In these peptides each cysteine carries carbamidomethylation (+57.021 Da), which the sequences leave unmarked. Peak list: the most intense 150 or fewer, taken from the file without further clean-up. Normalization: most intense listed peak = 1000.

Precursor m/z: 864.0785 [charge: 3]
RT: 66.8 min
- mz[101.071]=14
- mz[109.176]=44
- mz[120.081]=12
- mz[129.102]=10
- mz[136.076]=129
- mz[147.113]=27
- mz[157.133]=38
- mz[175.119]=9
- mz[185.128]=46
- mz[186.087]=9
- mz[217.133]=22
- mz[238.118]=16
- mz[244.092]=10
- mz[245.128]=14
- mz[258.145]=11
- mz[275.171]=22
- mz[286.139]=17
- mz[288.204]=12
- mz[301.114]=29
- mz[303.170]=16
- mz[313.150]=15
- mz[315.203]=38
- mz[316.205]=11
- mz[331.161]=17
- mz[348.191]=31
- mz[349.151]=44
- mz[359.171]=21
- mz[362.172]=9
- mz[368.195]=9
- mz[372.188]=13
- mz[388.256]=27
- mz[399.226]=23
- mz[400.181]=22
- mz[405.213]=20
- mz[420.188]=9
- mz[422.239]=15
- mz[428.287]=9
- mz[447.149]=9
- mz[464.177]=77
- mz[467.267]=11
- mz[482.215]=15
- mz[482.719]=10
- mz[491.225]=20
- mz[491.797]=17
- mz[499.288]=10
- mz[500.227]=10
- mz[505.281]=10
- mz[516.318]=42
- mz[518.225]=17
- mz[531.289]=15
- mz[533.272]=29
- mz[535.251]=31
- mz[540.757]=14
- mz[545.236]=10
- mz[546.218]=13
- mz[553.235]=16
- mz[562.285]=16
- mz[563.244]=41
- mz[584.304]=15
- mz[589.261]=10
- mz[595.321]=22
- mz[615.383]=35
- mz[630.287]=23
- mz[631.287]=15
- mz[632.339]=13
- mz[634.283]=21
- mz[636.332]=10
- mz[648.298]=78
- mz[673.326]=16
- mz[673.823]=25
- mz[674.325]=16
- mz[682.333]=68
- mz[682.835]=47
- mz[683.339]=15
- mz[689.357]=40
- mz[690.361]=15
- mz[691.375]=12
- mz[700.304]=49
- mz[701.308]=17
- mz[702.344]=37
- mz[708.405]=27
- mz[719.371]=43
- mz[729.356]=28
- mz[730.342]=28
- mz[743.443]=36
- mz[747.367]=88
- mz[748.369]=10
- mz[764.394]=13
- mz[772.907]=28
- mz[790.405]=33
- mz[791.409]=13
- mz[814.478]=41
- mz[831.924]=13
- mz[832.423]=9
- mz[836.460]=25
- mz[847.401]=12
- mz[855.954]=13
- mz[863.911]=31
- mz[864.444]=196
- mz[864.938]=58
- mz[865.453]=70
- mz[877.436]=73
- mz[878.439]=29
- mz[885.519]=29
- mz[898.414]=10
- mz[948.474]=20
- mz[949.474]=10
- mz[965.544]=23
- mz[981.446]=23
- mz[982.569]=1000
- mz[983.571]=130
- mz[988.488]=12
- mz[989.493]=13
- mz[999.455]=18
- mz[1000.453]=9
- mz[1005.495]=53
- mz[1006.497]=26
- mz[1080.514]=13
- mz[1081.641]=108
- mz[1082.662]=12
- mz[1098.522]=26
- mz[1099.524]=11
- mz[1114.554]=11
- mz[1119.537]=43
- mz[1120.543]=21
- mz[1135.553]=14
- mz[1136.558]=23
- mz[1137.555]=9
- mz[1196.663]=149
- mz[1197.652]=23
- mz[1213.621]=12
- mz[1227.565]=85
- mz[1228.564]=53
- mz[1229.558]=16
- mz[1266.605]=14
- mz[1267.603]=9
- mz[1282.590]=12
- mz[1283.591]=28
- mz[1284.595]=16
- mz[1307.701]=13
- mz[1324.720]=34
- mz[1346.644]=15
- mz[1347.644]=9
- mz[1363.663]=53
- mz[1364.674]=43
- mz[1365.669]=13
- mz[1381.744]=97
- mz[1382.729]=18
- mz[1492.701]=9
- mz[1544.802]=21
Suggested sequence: AETHNFPTTVEPFNGASTGTGGEIR
Confidence in the match: 99%
Chemical formula: C111H168N32O40 | Theoretical neutral mass: 2589.2096 Da | Intensity explained: 22% | Bonds covered: 16 of 24
Peak annotations:
immonium F: 120.08
y1: 175.12
y2: 288.20
b9-H2O++: 491.23
b9++: 500.23
y5: 531.29
b10-H2O++: 540.76
b5: 553.24
y6: 632.34
y14-H2O++: 673.33
y14-NH3++: 673.82
y14-NH3++ M+1: 674.33
y14++: 682.33
y14++ M+1: 682.84
y14++ M+2: 683.34
y7: 689.36
y7 M+1: 690.36
b6: 700.30
b6 M+1: 701.31
y8: 790.41
y8 M+1: 791.41
y9: 877.44
y9 M+1: 878.44
y10: 948.47
y10 M+1: 949.47
b9-H2O: 981.45
b9: 999.46
b9 M+1: 1000.45
y11: 1005.50
y11 M+1: 1006.50
b10-H2O: 1080.51
b10: 1098.52
b10 M+1: 1099.52
y12: 1119.54
y12 M+1: 1120.54
b11: 1227.57
b11 M+1: 1228.56
b11 M+2: 1229.56
y13: 1266.61
y13 M+1: 1267.60
y14-NH3: 1346.64
y14-NH3 M+1: 1347.64
y14: 1363.66
y14 M+1: 1364.67
y14 M+2: 1365.67
y15: 1492.70
Another precursor seems to contribute: ALYGQDVPAAQVQLQK [z=2] - y1 147.11, b2 185.13, y2 275.17, b3 348.19, y3 388.26, b4 405.21, b5 533.27, y5 615.38, b6 648.30, y6 743.44, b7 747.37, y7 814.48, y8 885.52, y9 982.57, y10 1081.64, b11 1114.55, y11 1196.66, b12 1213.62, y12 1324.72, y13 1381.74, y14 1544.80

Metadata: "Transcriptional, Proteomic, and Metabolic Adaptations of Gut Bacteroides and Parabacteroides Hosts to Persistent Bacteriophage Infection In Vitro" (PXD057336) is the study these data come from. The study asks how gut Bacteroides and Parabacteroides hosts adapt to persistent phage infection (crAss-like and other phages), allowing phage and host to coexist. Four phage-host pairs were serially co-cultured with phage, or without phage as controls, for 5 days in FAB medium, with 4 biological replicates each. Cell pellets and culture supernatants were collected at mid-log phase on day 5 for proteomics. The proteins had been digested by trypsin. Spectra from Orbitrap Exploris 480, fragmentation method HCD.